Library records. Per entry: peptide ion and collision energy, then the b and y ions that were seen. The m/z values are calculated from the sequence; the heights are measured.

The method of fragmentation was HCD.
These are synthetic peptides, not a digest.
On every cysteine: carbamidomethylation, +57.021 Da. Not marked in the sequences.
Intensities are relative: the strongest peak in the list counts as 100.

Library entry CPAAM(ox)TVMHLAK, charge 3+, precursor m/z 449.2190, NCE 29
147.113 / 48 "y1"
218.150 / 47 "y2"
234.650 / 5 "y4++"
258.091 / 6 "b2"
300.170 / 15 "y5++"
329.128 / 23 "b3"
331.234 / 39 "y3"
400.165 / 35 "b4"
468.293 / 39 "y4"
473.746 / 5 "y8++"
508.212 / 5 "b9++"
509.265 / 7 "y9++"
544.783 / 25 "y10++"
547.200 / 17 "b5"
593.310 / 26 "y11++"
599.333 / 100 "y5"
648.248 / 27 "b6"
698.402 / 27 "y6"
799.449 / 32 "y7"

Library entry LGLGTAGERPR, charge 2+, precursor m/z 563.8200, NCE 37
171.113 / 51 "b2"
175.119 / 34 "y1"
272.172 / 65 "y2"
284.197 / 5 "b3"
307.672 / 6 "y5++"
341.218 / 8 "b4"
343.191 / 14 "y6++"
393.714 / 16 "y7++"
422.225 / 45 "y8++"
428.273 / 29 "y3"
478.767 / 68 "y9++"
507.278 / 100 "y10++"
557.315 / 4 "y4"
614.337 / 33 "y5"
685.374 / 41 "y6"
786.422 / 21 "y7"
843.443 / 61 "y8"
855.468 / 19 "b9"
952.521 / 8 "b10"
956.527 / 7 "y9"
1013.549 / 20 "y10"

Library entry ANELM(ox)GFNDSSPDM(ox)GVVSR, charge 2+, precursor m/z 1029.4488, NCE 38
175.119 / 50 "y1"
186.087 / 69 "b2"
262.151 / 58 "y2"
315.130 / 100 "b3"
361.219 / 55 "y3"
428.214 / 23 "b4"
460.288 / 7 "y4"
517.309 / 39 "y5"
575.249 / 10 "b5"
664.345 / 40 "y6"
876.424 / 64 "y8"
963.456 / 29 "y9"
1050.488 / 32 "y10"
1165.515 / 19 "y11"
1279.558 / 13 "y12"
1483.648 / 12 "y14"

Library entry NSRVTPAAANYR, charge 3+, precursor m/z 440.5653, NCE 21
175.119 / 2 "y1"
226.616 / 2 "y3++"
262.135 / 9 "y4++"
279.653 / 14 "b5++"
297.653 / 23 "y5++"
328.180 / 27 "b6++"
338.182 / 8 "y2"
358.183 / 2 "b3"
363.698 / 38 "b7++"
381.698 / 75 "y7++"
399.217 / 37 "b8++"
432.222 / 3 "y8++"
434.735 / 8 "b9++"
452.225 / 47 "y3"
457.252 / 8 "b4"
523.262 / 73 "y4"
558.299 / 70 "b5"
559.807 / 3 "y10++"
594.299 / 100 "y5"
603.323 / 5 "y11++"
665.337 / 33 "y6"
726.389 / 42 "b7"
762.389 / 30 "y7"
797.426 / 18 "b8"
868.464 / 2 "b9"

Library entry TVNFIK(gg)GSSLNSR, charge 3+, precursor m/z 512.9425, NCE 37
175.119 / 19 "y1"
201.123 / 35 "b2"
262.151 / 16 "y2"
315.166 / 16 "b3"
376.194 / 22 "y3"
462.235 / 5 "b4"
481.754 / 8 "y8++"
489.278 / 14 "y4"
538.296 / 16 "y9++"
576.310 / 23 "y5"
663.342 / 21 "y6"
720.363 / 100 "y7"
962.501 / 49 "y8"
1075.585 / 15 "y9"

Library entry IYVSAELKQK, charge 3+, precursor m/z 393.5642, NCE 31
147.113 / 7 "y1"
258.679 / 4 "y4++"
275.171 / 12 "y2"
277.155 / 15 "b2"
323.200 / 3 "y5++"
358.719 / 15 "y6++"
402.235 / 43 "y7++"
403.266 / 20 "y3"
451.769 / 23 "y8++"
516.350 / 21 "y4"
533.301 / 8 "y9++"
645.393 / 20 "y5"
716.430 / 29 "y6"
803.462 / 100 "y7"
902.531 / 8 "y8"

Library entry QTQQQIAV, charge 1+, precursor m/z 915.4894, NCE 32
189.123 / 10 "y2"
230.114 / 67 "b2"
302.207 / 3 "y3"
358.172 / 92 "b3"
430.266 / 5 "y4"
486.231 / 100 "b4"
558.325 / 4 "y5"
614.289 / 71 "b5"
727.373 / 24 "b6"

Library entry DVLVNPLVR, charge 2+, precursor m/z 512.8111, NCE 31
175.119 / 6 "y1"
215.103 / 65 "b2"
242.666 / 2 "y4++"
274.187 / 2 "y2"
299.687 / 4 "y5++"
328.187 / 44 "b3"
387.271 / 1 "y3"
405.763 / 2 "y7++"
427.255 / 6 "b4"
484.324 / 43 "y4"
541.298 / 1 "b5"
598.367 / 100 "y5"
697.436 / 81 "y6"
810.520 / 69 "y7"

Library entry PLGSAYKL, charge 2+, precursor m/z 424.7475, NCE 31
132.102 / 36 "y1"
211.144 / 44 "b2"
260.197 / 100 "y2"
268.166 / 23 "b3"
355.198 / 15 "b4"
423.260 / 23 "y3"
426.235 / 31 "b5"
494.297 / 10 "y4"
581.329 / 9 "y5"
589.298 / 12 "b6"
638.351 / 97 "y6"

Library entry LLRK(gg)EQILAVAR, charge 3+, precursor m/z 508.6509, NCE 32
175.119 / 10 "y1"
227.175 / 6 "b2"
246.156 / 6 "y2"
265.176 / 2 "y5++"
345.224 / 18 "y3"
377.732 / 5 "b5++"
383.277 / 4 "b3"
416.262 / 85 "y4"
441.761 / 19 "b6++"
498.303 / 11 "b7++"
529.346 / 100 "y5"
554.846 / 2 "b8++"
625.414 / 2 "b4"
642.430 / 27 "y6"
649.389 / 17 "y10++"
705.931 / 18 "y11++"
754.457 / 8 "b5"
770.488 / 7 "y7"
882.516 / 19 "b6"
995.600 / 6 "b7"

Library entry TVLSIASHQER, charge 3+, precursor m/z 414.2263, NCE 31
175.119 / 15 "y1"
201.123 / 77 "b2"
285.143 / 16 "y4++"
304.162 / 10 "y2"
314.207 / 6 "b3"
328.659 / 16 "y5++"
364.178 / 38 "y6++"
420.720 / 26 "y7++"
432.220 / 23 "y3"
464.236 / 51 "y8++"
520.778 / 39 "y9++"
569.279 / 41 "y4"
656.311 / 67 "y5"
727.348 / 100 "y6"
840.432 / 23 "y7"
927.464 / 25 "y8"

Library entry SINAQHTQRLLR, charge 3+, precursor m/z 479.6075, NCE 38
175.119 / 29 "y1"
201.123 / 11 "b2"
288.203 / 3 "y2"
315.166 / 4 "b3"
393.751 / 6 "y6++"
401.287 / 5 "y3"
462.280 / 16 "y7++"
526.310 / 11 "y8++"
561.828 / 28 "y9++"
618.850 / 100 "y10++"
675.392 / 3 "y11++"
786.494 / 2 "y6"
923.553 / 1 "y7"

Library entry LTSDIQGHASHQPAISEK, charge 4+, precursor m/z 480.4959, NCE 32
147.113 / 36 "y1"
215.139 / 27 "b2"
276.155 / 36 "y2"
322.684 / 19 "y6++"
363.187 / 41 "y3"
386.714 / 3 "y7++"
417.198 / 6 "b4"
476.271 / 12 "y4"
501.595 / 7 "y14+++"
534.278 / 9 "y10++"
539.938 / 4 "y15+++"
547.309 / 8 "y5"
568.948 / 22 "y16+++"
602.631 / 10 "y17+++"
602.807 / 15 "y11++"
631.318 / 52 "y12++"
638.307 / 4 "b12++"
644.361 / 100 "y6"
686.834 / 40 "b13++"
695.347 / 31 "y13++"
722.352 / 3 "b14++"
751.889 / 20 "y14++"
772.420 / 7 "y7"
809.403 / 25 "y15++"
852.919 / 9 "y16++"
909.479 / 6 "y8"
996.511 / 9 "y9"
1067.548 / 6 "y10"

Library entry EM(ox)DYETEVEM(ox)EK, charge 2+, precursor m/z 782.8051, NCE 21
147.113 / 7 "y1"
276.155 / 10 "y2"
277.085 / 22 "b2"
392.112 / 9 "b3"
423.191 / 25 "y3"
552.233 / 60 "y4"
555.176 / 11 "b4"
587.253 / 2 "y9++"
644.766 / 3 "y10++"
651.302 / 54 "y5"
684.218 / 12 "b5"
718.284 / 5 "y11++"
780.344 / 48 "y6"
785.266 / 4 "b6"
881.392 / 100 "y7"
914.308 / 5 "b7"
1010.435 / 65 "y8"
1013.377 / 6 "b8"
1142.419 / 2 "b9"
1173.498 / 15 "y9"
1288.525 / 34 "y10"
1418.497 / 1 "b11"